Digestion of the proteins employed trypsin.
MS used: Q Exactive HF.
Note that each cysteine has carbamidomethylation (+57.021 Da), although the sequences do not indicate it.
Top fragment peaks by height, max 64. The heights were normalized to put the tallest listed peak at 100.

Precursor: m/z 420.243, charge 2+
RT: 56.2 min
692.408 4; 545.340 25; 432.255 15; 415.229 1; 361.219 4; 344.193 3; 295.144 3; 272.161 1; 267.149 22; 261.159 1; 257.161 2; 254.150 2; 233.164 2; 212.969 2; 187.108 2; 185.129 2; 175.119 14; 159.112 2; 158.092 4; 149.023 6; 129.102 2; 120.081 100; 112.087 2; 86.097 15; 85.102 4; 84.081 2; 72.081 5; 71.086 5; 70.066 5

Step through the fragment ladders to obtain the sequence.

From precursor m/z 420.243 and charge 2+, the neutral mass comes to 838.471 Da.

y ladder, starting at 19.018 for water plus a proton, read from the C-terminus:
y1 175.119: +156.101 = R
y3 361.219: +186.100 = maybe S + V; order not shown
y4 432.255: +71.036 = A
y5 545.340: +113.085 = L/I
y6 692.408: +147.068 = F
Last y ion to whole peptide (MH+): 147.07 = F

These singly charged ions give only part of the sequence: FFLA<gap 186.100>R. Read L as L or I.

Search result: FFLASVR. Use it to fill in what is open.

186.100 Da is SV, whose residues add up to 186.100.
The whole peptide comes to 838.470 Da, against 838.471 measured.

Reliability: confident
Peak annotations: 72.081 (immonium V) | 86.097 (immonium L/I) | 112.087 (immonium R-NH3) | 120.081 (immonium F) | 158.092 (y1-NH3) | 159.112 (internal-SV-CO) | 175.119 (y1) | 185.129 (internal-LA) | 187.108 (internal-SV) | 233.164 (internal-FL-CO) | 254.150 (internal-LAS-H2O) | 257.161 (y2-NH3) | 261.159 (internal-FL) | 267.149 (a2) | 272.161 (internal-LAS) | 295.144 (b2) | 344.193 (y3-NH3) | 361.219 (y3) | 415.229 (y4-NH3) | 432.255 (y4) | 545.340 (y5) | 692.408 (y6)